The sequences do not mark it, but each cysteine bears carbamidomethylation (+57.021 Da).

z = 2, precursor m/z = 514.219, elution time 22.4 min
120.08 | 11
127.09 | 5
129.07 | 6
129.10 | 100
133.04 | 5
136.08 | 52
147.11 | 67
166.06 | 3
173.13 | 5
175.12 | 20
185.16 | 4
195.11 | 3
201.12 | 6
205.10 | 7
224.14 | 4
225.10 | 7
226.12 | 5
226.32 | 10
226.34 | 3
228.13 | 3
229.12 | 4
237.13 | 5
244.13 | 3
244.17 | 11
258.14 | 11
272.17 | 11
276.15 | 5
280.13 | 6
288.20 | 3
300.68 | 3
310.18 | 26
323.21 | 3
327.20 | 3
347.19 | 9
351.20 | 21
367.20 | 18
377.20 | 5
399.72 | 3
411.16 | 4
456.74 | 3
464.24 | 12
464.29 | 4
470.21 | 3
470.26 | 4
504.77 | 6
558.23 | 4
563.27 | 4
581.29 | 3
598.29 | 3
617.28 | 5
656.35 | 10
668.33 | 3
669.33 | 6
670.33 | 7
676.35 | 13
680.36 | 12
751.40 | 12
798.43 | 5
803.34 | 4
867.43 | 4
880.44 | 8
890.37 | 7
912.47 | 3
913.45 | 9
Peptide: HSADFCYK, high, 99%
Formula: C45H62N12O14S | Theoretical neutral mass: 1026.4229 Da | Intensity explained: 46% | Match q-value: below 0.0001 | Observed mass: 1026.423 Da | Order not fixed by the main ion series: A3-D4
Fragment annotation: 129.10 = y1-H2O; 147.11 = y1; 136.08 = Y immonium; 310.18 = y2; 120.08 = F immonium; 225.10 = b2; 890.37 = y7; 133.04 = C(cam) immonium; 617.28 = y4; 411.16 = b4; 803.34 = y6; 558.23 = b5; 470.21 = y3

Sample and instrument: The sample was sourced from Rattus norvegicus. The sample: strain: Brown Norway; material: visual cortex; treatment: orchiectomy. Proteins were subjected to digestion with trypsin. The mass spectrometer was Orbitrap Exploris 480.